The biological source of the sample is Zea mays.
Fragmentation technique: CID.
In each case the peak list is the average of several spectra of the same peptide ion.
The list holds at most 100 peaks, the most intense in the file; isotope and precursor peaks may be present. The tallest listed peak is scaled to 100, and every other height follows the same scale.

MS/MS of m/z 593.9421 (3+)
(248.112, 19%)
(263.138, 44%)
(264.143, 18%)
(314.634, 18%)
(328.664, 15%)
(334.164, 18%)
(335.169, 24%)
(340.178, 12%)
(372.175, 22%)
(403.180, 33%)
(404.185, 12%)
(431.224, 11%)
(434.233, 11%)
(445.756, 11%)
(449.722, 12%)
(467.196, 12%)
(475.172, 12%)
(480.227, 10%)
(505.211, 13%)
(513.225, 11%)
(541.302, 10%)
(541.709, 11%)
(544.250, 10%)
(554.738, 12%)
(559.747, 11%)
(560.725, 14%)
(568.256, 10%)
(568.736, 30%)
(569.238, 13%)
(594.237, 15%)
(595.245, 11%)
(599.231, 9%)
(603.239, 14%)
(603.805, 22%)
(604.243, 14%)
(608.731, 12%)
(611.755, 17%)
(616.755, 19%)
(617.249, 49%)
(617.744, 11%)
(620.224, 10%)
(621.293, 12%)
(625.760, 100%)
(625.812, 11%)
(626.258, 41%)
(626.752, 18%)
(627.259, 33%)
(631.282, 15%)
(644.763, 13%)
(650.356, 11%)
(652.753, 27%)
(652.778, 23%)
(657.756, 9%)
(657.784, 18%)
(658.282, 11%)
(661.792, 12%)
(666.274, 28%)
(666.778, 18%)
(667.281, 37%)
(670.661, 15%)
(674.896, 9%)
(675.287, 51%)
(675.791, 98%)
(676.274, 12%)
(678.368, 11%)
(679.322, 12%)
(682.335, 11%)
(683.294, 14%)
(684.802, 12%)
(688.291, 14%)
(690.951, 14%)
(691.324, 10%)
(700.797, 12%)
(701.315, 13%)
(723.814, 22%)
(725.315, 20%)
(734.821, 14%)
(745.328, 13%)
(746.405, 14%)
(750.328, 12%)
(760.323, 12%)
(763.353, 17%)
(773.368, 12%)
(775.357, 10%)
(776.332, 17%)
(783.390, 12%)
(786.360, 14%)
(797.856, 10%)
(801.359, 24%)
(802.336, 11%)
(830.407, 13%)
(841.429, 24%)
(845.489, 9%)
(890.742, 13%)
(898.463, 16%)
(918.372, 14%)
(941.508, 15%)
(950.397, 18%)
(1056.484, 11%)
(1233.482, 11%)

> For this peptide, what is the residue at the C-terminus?
The residue is phenylalanine (F).

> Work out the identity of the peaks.
mz,ion
263.138,y2
334.164,y3
431.224,y4
773.368,y7
830.407,y8
403.180,b3
631.282,b5
950.397,b8
568.736,b10^2+
625.760,b11^2+
675.287,b12^2+
723.814,b13^2+
248.112,b2-H2O
801.359,b7-H2O
802.336,b7-NH3
467.196,b8-NH3^2+
1233.482,b11-NH3
616.755,b11-H2O^2+
617.249,b11-NH3^2+
666.274,b12-H2O^2+
750.328,b14-H2O^2+
264.143,y2 13C
404.185,b3 13C
569.238,b10^2+ 13C
617.744,b11-NH3^2+ 13C
626.258,b11^2+ 13C
626.752,b11^2+ 13C2
666.778,b12-H2O^2+ 13C

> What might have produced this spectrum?
QHHEVSTMGENVPAPF, probability 99%

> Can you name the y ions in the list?
y2, y3, y4, y7 and y8.